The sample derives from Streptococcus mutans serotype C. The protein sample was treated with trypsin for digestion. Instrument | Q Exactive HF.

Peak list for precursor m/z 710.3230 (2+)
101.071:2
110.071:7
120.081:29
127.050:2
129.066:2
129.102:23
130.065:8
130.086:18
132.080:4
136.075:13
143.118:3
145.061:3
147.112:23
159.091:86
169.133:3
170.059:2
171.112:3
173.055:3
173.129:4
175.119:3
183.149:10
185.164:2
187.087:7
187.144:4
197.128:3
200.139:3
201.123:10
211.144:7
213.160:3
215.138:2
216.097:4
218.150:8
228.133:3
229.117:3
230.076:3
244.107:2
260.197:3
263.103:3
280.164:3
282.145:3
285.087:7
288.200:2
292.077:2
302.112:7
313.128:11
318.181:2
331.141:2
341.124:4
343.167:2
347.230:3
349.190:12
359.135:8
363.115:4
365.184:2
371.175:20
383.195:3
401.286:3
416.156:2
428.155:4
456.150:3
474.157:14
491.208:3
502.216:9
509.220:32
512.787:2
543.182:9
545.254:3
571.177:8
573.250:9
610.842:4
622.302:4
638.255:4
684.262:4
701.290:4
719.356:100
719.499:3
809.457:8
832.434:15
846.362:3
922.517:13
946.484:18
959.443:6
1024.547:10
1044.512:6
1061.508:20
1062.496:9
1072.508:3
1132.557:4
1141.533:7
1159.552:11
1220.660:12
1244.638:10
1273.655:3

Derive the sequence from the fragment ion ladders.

The neutral mass is 1418.631 Da for the 2+ precursor at m/z 710.3230.

y series, read from the C-terminus, beginning at water plus a proton (19.018):
y1 147.112: +128.094 = K
y2 218.150: +71.038 = A
y3 349.190: +131.040 = M
y4 509.220: +160.030 = C(+57.02)
y5 622.302: +113.082 = L/I
y6 719.356: +97.054 = P
y7 832.434: +113.078 = L/I
y8 946.484: +114.050 = N
y9 1061.508: +115.024 = D
Going from the last y ion to the whole peptide (MH+): 358.13 = a gap that this step does not resolve

b ladder, read from the N-terminal end, beginning with a proton (1.007):
b2 173.055: +172.048 = a gap that fits D + G (order open)
b3 359.135: +186.080 = W
b4 474.157: +115.022 = D
b6 701.290: +227.133 = a gap that fits A + R, or L/I + N, or Q + V (order open)

From these steps alone: [gap 172.048]WDNLPLC(cam)MAK. Read L as L or I.

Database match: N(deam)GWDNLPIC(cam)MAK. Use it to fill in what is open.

172.048 = N(deam)G (calculated 172.048)
Total: 1418.632 Da calculated, 1418.631 Da from the precursor.

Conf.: 98%
Peaks accounted for:
mz,ion
719.356,y6
159.091,imm(W)
509.220,y4
129.102,y1-H2O
147.112,y1
371.175,internal PIC(cam)
1061.508,y9
130.086,y1-NH3
946.484,y8
832.434,y7
474.157,b4
349.190,y3
201.123,y2-NH3
183.149,internal LP-CO
573.250,internal PIC(cam)MA
502.216,internal PIC(cam)M
359.135,b3
218.150,y2
571.177,b5-NH3
302.112,internal WD
211.144,internal LP
363.115,internal C(cam)MA
622.302,y5
701.290,b6
684.262,b6-NH3
341.124,b3-H2O
145.061,a2
173.055,b2
456.150,b4-H2O
230.076,internal DN
200.139,y2-H2O
228.133,internal NL
491.208,y4-H2O
416.156,internal WDN
292.077,internal C(cam)M
331.141,a3
244.107,internal GW